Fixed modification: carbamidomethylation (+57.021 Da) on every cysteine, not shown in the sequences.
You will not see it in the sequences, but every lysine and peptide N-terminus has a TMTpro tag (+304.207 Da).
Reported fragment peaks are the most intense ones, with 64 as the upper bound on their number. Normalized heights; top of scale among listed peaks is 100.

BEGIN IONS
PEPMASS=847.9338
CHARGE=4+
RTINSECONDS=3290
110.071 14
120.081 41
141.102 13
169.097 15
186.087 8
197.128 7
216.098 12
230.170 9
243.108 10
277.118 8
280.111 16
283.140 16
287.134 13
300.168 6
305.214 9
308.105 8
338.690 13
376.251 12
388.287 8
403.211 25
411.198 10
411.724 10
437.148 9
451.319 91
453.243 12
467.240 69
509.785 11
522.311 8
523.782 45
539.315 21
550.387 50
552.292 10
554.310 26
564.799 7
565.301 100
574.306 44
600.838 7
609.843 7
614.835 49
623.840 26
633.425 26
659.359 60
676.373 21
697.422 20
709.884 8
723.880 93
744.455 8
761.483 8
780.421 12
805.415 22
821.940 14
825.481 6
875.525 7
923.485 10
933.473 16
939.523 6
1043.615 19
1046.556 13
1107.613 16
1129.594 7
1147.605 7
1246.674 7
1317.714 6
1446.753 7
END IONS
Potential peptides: {"AYHEQLTVAEITNACFEPANQM(+15.99)VK": "confident"}
Modifications: oxidation on M22
Elemental formula: C136[13C]14H236N34[15N]4O46S2
Share of listed intensity explained: 92%
Backbone bonds with an ion: 18 of 23
Protein's organism: Homo sapiens
Residues the ladder does not order: T12-A14, C15-E17, P18-A19
Peak identities:
451.319	y1
550.387	y2
697.422	y3
825.481	y4
939.523	y5
1107.613	y7
554.310	y7^2
376.251	b1
539.315	b2
676.373	b3
338.690	b3^2
805.415	b4
403.211	b4^2
933.473	b5
467.240	b5^2
1046.556	b6
523.782	b6^2
1147.605	b7
574.306	b7^2
1246.674	b8
623.840	b8^2
1317.714	b9
659.359	b9^2
1446.753	b10
723.880	b10^2
780.421	b11^2
923.485	b14^2
633.425	y3-CH4SO
761.483	y4-CH4SO
875.525	y5-CH4SO
1043.615	y7-CH4SO
522.311	y7-CH4SO^2
1129.594	b7-H2O
565.301	b7-H2O^2
614.835	b8-H2O^2
821.940	b12-H2O^2
141.102	PA-CO internal
169.097	PA internal
186.087	NA internal
216.098	TN internal
243.108	NQ internal
277.118	FE internal
280.111	CF-CO internal
283.140	PAN internal
287.134	TNA internal
308.105	CF internal
411.198	PANQ internal
437.148	CFE internal
110.071	Imm-H
120.081	Imm-F
305.214	intact tag

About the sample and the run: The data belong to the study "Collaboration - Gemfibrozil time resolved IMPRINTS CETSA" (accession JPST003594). The sample originates from Homo sapiens. Sample conditions: strain: PC3; fraction: 8. Cleaved with trypsin. Instrument: Q Exactive, HCD.